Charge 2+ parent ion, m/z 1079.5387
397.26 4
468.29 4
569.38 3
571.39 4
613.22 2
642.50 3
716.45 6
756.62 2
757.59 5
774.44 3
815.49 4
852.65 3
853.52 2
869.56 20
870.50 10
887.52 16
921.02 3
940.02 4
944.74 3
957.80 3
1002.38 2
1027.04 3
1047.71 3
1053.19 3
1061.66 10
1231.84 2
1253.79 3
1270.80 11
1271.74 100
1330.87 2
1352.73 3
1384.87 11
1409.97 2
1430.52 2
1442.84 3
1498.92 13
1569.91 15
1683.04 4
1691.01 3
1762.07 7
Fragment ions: 397.26 y3 | 468.29 y4 | 569.38 y5 | 571.39 b5-H2O | 642.50 b6-H2O | 716.45 y6 | 756.62 b7-H2O | 757.59 b7-NH3 | 774.44 b7 | 815.49 y7 | 869.56 b8-H2O | 887.52 b8 | 944.74 y8 | 1253.79 y11-H2O | 1271.74 y11 | 1384.87 y12 | 1442.84 b13 | 1498.92 y13 | 1569.91 y14 | 1683.04 y15 | 1691.01 b15 | 1762.07 b16
Sequences that fit: {"EQAFIANIPTEEVFTAPDR[+10.0083]": "99%"}
Modified residues: a heavy SILAC label on R19 | Calculated mass: 2157.0618 Da | Intensity explained: 77% | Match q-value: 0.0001 | Protein: Aminopeptidase PepS (pepS, A0A0H3K9D2) | Residues: 245-263 | Protein's organism: Staphylococcus aureus | Precursor neutral mass: 2157.063 Da | Order not shown by the fragments: E1-F4, P9-E11, P17-R19

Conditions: Taxonomy: Staphylococcus aureus subsp. aureus str. Newman. Sample details: strain: Newman; material: cells; medium: chemically defined medium without methionine; treatment: methionine addition after methionine deprivation; dose: 10 mM methionine. Protein digestion was performed with trypsin. Fragments were measured at unit resolution, so match them within 0.5 m/z.